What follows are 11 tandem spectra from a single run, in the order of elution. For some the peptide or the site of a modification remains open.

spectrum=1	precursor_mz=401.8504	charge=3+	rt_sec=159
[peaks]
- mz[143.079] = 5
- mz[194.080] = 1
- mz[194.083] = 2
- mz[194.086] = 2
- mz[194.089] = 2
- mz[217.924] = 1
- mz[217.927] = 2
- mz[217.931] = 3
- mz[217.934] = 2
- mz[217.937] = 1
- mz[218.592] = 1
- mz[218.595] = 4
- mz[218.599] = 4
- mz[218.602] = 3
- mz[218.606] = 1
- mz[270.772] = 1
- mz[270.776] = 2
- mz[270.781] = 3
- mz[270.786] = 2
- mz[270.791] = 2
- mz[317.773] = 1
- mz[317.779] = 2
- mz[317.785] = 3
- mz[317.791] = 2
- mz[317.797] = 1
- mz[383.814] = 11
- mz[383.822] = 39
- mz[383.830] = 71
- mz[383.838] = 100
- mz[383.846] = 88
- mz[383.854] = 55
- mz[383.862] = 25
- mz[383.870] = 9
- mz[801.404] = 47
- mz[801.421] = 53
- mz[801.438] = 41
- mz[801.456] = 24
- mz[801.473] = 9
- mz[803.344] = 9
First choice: unknown

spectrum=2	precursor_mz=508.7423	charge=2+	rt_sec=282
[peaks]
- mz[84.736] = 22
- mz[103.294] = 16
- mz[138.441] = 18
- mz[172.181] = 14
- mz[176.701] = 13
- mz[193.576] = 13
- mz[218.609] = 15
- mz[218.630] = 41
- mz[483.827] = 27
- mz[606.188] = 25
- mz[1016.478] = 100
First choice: no reliable match

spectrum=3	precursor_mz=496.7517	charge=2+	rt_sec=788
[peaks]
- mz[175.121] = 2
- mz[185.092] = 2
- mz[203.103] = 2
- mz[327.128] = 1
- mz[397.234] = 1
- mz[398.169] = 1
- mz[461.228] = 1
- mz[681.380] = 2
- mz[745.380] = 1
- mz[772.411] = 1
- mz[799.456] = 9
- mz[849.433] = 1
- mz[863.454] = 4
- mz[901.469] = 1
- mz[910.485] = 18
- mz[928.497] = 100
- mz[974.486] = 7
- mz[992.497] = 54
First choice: unidentified

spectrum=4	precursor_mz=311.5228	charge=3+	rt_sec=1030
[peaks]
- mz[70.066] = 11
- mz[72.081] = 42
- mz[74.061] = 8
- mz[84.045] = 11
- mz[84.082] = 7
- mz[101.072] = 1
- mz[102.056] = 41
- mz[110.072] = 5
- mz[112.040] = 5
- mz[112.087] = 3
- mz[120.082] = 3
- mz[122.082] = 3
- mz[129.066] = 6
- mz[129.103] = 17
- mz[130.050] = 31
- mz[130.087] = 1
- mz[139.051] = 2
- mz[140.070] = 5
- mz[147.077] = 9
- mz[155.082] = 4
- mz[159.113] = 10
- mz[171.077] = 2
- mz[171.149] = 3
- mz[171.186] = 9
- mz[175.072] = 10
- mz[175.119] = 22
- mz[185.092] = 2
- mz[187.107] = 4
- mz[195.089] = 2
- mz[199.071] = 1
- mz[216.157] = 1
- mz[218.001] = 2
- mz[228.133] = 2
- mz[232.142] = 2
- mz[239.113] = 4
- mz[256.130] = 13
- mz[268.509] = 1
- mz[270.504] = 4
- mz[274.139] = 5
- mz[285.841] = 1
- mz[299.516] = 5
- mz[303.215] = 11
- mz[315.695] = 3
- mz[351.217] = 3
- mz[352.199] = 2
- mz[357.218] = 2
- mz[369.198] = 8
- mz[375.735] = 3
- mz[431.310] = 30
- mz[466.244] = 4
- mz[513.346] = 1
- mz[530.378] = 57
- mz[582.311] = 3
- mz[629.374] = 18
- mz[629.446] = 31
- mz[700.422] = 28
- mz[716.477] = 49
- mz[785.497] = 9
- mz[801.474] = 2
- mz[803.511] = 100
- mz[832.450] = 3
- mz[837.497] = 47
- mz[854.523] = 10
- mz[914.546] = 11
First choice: EATTVKRK (prob. 0.60)
Peak labels: 72.08: V immonium, 74.06: y1²⁺, 84.05: E-H2O immonium, 84.08: K-NH3 immonium, 102.06: a1, 112.09: R-NH3 immonium, 129.10: y1-H2O, 130.09: y1-NH3, 216.16: y3²⁺, 268.51: y7³⁺, 274.14: a3, 303.22: y2, 431.31: y3, 513.35: y4-NH3, 530.38: y4, 785.50: y7-H2O, 803.51: y7

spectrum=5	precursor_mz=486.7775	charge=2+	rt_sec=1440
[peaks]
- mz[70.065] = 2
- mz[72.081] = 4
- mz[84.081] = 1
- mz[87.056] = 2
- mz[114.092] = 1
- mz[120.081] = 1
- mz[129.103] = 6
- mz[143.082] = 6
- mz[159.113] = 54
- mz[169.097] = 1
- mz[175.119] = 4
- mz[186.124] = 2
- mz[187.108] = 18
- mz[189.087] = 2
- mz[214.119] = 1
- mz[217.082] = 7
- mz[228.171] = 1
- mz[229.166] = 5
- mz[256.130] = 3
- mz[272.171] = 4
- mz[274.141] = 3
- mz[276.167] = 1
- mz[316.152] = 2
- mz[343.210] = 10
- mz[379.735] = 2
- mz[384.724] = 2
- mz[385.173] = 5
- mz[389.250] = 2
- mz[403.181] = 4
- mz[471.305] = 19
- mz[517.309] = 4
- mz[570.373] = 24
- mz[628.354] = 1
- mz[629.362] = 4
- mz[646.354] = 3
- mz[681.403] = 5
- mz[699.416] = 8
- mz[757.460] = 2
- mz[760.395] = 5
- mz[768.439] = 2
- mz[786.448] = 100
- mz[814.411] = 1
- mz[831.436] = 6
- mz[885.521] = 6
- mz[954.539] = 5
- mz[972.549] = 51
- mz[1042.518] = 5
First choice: SVRVKESPA (prob. 0.35); SVRVEKSPA (prob. 0.10)
The peaks leave doubt about the order of one residue pair.
Peak labels under the best match: 70.07: P immonium, 72.08: V immonium, 84.08: K-NH3 immonium, 159.11: a2, 169.10: b2-H2O, 187.11: b2, 189.09: internal ES-CO, 217.08: internal ES, 228.17: internal VK, 256.13: y3-H2O, 274.14: y3, 343.21: b3, 384.72: b7-H2O²⁺, 385.17: y4-H2O, 403.18: y4, 570.37: b5, 681.40: b6-H2O, 699.42: b6, 768.44: b7-H2O, 786.45: b7, 885.52: y8, 972.55: prec

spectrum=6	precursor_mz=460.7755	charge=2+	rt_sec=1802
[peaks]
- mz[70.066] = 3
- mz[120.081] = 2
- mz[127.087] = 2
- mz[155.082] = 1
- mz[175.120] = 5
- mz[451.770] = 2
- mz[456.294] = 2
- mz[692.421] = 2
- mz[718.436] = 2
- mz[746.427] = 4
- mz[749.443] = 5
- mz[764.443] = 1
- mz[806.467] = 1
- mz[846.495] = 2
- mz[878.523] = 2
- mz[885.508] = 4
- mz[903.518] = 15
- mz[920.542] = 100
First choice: GPGRPLPAR (prob. 0.80)
Peak labels: 70.07: P immonium, 127.09: a2, 155.08: b2, 175.12: y1, 451.77: prec-H2O²⁺, 456.29: y4, 692.42: y6-NH3, 718.44: a8, 746.43: b8, 749.44: y7-NH3, 846.50: y8-NH3, 920.54: prec

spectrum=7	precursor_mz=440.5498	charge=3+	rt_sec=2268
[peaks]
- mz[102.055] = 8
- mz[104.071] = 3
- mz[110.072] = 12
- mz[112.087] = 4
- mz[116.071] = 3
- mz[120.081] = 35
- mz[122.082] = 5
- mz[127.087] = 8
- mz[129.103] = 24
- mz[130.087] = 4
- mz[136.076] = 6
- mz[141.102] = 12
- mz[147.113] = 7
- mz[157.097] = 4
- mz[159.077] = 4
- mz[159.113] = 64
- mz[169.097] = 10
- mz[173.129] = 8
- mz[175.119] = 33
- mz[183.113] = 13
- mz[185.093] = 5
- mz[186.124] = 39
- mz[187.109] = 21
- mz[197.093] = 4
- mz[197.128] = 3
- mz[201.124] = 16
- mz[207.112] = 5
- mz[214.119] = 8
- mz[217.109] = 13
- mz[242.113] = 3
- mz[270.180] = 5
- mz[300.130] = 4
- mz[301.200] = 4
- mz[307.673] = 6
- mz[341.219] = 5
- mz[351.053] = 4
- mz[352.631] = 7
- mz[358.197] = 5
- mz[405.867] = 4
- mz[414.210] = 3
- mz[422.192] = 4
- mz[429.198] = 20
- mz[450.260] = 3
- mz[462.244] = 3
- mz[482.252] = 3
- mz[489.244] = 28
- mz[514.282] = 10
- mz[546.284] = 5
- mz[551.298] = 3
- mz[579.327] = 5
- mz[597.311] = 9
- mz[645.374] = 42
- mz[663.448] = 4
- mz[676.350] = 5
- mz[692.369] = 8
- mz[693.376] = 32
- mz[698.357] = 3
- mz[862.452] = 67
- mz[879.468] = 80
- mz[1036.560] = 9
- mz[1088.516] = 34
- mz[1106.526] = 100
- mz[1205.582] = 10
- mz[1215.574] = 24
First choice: NVEDFTGPRER (prob. 0.98)
Molecular formula: C55H86N18O20 | Precursor error: +0.8 ppm
Peak labels: 102.06: E immonium, 112.09: R-NH3 immonium, 120.08: F immonium, 159.08: internal TG, 175.12: y1, 186.12: a2, 197.09: b2-NH3, 214.12: b2, 307.67: y5²⁺, 358.20: y6²⁺, 489.24: y8²⁺, 597.31: y5-NH3, 698.36: y6-NH3, 862.45: y7, 1088.52: y9-H2O, 1106.53: y9, 1205.58: y10

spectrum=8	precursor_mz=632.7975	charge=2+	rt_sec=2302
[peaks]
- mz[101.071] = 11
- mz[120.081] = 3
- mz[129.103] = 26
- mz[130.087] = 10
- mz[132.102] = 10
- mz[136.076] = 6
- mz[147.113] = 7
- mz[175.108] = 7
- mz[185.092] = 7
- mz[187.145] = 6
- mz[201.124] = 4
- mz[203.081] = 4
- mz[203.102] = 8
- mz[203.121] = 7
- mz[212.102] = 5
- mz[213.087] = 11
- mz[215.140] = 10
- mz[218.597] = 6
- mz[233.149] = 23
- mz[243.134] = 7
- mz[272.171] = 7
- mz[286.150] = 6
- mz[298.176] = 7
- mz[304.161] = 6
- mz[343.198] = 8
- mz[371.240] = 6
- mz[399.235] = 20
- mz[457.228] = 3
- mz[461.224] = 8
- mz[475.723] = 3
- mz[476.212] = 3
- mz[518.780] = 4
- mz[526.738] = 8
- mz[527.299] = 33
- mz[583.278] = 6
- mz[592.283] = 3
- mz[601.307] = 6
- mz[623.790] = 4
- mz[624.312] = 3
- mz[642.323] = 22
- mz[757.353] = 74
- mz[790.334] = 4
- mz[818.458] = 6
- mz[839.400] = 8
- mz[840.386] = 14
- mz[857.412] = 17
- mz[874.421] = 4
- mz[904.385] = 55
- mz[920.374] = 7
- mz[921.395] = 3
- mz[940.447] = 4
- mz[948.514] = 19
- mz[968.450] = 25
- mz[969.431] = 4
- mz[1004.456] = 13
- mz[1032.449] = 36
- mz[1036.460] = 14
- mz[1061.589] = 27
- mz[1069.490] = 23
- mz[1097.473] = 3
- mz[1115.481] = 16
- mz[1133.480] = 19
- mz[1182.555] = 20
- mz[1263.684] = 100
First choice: REIQDDM(ox)QTL (prob. 0.98)
Molecular formula: C50H85N15O21S | Precursor error: +3.1 ppm
Peak labels: 101.07: Q immonium, 132.10: y1, 215.14: y2-H2O, 233.15: y2, 243.13: internal EI, 286.15: b2, 343.20: y3-H2O, 371.24: a3, 399.24: b3, 527.30: b4, 623.79: prec-H2O²⁺, 624.31: b5-H2O, 642.32: b5, 757.35: b6, 840.39: b7-CH4SO, 904.39: b7, 968.45: b8-CH4SO, 1032.45: b8, 1069.49: b9-CH4SO, 1115.48: b9-H2O, 1133.48: b9

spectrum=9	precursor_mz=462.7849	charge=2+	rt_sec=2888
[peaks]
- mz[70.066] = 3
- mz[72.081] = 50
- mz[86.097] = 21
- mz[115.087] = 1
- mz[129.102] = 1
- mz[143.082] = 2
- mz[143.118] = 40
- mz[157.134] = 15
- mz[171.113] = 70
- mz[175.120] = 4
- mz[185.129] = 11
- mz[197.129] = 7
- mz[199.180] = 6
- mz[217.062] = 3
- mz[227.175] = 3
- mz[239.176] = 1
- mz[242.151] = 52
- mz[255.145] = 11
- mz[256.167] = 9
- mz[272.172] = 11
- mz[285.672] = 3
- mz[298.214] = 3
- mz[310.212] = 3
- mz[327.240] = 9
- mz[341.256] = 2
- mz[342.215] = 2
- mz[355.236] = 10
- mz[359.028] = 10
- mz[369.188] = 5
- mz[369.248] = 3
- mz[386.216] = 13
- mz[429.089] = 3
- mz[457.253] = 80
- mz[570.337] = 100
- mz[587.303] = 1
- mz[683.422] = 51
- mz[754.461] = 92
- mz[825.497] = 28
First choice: VAALIANPR (prob. 0.99)
Molecular formula: C41H73N13O11 | Precursor error: -0.0 ppm
Peak labels: 70.07: P immonium, 72.08: V immonium, 86.10: L/I immonium, 115.09: internal AA-CO, 143.08: internal AA, 143.12: a2, 157.13: internal AL-CO, 171.11: b2, 175.12: y1, 185.13: internal AL, 199.18: internal LI-CO, 227.18: internal LI, 242.15: b3, 255.15: y2-NH3, 256.17: internal AAL, 272.17: y2, 285.67: y5²⁺, 298.21: internal ALI, 327.24: a4, 342.22: y6²⁺, 355.24: b4, 369.19: y3-NH3, 369.25: internal AALI, 386.22: y3, 457.25: y4, 570.34: y5, 683.42: y6, 754.46: y7, 825.50: y8

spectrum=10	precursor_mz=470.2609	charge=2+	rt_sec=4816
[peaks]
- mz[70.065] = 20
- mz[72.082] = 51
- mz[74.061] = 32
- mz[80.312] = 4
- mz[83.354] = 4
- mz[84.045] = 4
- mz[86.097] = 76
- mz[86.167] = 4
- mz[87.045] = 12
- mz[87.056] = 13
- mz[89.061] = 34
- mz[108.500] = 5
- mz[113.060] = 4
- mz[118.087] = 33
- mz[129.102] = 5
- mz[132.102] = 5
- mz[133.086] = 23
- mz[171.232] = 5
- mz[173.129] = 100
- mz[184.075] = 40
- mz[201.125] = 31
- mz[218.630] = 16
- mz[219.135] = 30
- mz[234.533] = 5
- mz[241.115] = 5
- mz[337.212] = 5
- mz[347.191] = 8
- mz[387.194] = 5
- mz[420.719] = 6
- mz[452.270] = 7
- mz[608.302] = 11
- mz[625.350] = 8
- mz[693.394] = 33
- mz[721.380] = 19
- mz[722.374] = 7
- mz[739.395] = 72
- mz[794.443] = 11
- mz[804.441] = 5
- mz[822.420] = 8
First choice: unassigned

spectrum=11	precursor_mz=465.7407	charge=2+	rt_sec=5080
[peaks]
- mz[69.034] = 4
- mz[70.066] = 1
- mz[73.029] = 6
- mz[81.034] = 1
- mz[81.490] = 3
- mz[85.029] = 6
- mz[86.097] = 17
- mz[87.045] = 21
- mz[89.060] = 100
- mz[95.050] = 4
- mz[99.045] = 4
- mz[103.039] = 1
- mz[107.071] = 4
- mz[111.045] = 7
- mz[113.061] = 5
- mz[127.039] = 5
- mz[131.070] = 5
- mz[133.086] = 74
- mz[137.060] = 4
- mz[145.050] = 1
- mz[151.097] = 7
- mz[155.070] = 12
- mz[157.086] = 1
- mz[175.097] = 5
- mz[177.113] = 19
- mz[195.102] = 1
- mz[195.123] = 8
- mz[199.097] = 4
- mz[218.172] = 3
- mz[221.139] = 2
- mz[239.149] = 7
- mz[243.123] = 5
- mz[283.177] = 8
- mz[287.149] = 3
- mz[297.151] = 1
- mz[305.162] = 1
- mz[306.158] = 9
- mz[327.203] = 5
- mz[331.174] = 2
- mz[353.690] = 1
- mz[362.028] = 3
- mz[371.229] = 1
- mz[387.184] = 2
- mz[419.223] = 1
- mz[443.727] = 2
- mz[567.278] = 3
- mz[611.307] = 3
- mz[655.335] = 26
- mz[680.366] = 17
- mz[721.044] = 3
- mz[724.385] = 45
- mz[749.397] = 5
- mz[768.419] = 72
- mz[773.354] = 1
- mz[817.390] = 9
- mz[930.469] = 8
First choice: no peptide assigned

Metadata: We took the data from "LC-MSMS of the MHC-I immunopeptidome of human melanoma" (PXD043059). Species sampled: Homo sapiens. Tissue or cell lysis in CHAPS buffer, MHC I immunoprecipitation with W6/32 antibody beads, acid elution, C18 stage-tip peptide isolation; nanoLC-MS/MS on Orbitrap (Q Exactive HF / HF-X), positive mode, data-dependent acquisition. Conditions of this sample: extract: MHC class I immunoprecipitated peptides. Measurement was carried out with no protease digestion.